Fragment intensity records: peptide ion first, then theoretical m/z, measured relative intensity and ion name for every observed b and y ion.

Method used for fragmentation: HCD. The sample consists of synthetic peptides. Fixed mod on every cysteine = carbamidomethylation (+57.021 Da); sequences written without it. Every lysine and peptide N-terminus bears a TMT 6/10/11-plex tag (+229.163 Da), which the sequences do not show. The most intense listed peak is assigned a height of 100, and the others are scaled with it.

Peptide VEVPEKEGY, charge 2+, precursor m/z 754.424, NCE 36
329.239 26 b1
458.281 100 b2
476.253 2 y6++
557.350 50 b3
570.855 8 b6++
635.376 12 b7++
654.402 2 b4
663.887 6 b8++
725.403 20 y4
783.445 10 b5
854.446 6 y5
951.498 86 y6
1050.567 15 y7
1179.609 16 y8

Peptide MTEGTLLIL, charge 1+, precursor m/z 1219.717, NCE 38
245.186 1 y2
361.211 48 b1
462.258 28 b2
591.301 40 b3
648.322 42 b4
749.370 100 b5
862.454 58 b6
975.538 23 b7
1088.622 3 b8

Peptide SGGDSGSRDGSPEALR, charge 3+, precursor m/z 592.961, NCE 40
175.119 100 y1
288.203 4 y2
293.171 11 y5++
317.202 8 b1
359.240 30 y3
374.224 5 b2
431.245 11 b3
467.233 8 b8++
488.283 6 y4
500.762 5 y9++
524.746 21 b9++
544.278 2 y10++
546.272 92 b4
572.789 2 y11++
585.336 34 y5
596.773 30 b11++
616.305 88 y12++
633.304 11 b5
672.367 7 y6
690.326 21 b6
709.821 61 b13++
729.389 55 y7
730.840 6 y15++
745.339 26 b14++
777.358 9 b7
801.881 11 b15++
844.416 28 y8
1418.635 5 b13

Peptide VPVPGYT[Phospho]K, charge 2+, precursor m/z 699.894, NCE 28
329.239 100 b1
376.276 26 y1
426.291 2 b2
437.717 11 y5++
525.360 28 b3
535.778 4 y7++
557.290 1 y2
842.497 2 b6
874.427 16 y5
1070.548 27 y7

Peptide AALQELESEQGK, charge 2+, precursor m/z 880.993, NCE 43
301.207 80 b1
372.244 100 b2
376.276 19 y1
433.297 33 y2
485.328 52 b3
561.356 17 y3
613.387 37 b4
690.398 7 y4
742.430 36 b5
777.430 15 y5
855.514 11 b6
906.473 6 y6
984.556 9 b7
1019.557 6 y7
1071.588 3 b8
1148.600 3 y8
1276.658 2 y9

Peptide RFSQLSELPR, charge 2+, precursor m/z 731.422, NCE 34
175.119 68 y1
272.172 63 y2
385.256 59 y3
386.271 33 b1
431.261 15 b5++
474.777 31 b6++
538.790 8 y9++
539.298 83 b7++
595.840 14 b8++
601.330 11 y5
620.372 9 b3
714.414 18 y6
748.430 12 b4
842.473 10 y7
861.514 7 b5
929.505 18 y8
948.546 12 b6
1076.573 53 y9
1077.589 100 b7
1190.673 19 b8

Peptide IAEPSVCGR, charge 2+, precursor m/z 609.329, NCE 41
175.119 29 y1
232.140 12 y2
338.166 1 y6++
343.254 47 b1
392.171 9 y3
414.291 37 b2
491.239 5 y4
543.334 73 b3
578.271 4 y5
640.387 5 b4
675.324 100 y6
727.419 39 b5
804.367 9 y7
826.487 10 b6
875.404 39 y8
986.518 3 b7

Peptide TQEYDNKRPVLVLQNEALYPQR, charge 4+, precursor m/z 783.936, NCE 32
175.119 25 y1
400.230 50 y3
563.294 50 y4
634.700 25 b12+++
672.395 50 b13+++
676.378 50 y5
715.081 75 b14+++
747.415 75 y6
753.095 50 b15+++
756.444 50 y17+++
796.109 100 b16+++
819.788 75 b17+++
820.462 50 y14++
857.483 25 b18+++
866.409 50 b5
876.457 25 y7
951.546 25 b12++
990.500 50 y8

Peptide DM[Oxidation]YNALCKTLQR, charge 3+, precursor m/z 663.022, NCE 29
175.119 100 y1
303.178 10 y2
345.197 62 b1
416.262 10 y3
437.787 9 y5++
492.233 9 b2
517.309 13 y4
517.803 11 y6++
574.345 10 y7++
609.863 14 y8++
655.296 6 b3
666.885 14 y9++
735.878 8 b8++
748.416 24 y10++
769.339 7 b4
786.402 10 b9++
821.934 6 y11++
840.376 13 b5
842.944 8 b10++
906.973 15 b11++
1034.598 10 y6
1147.682 3 y7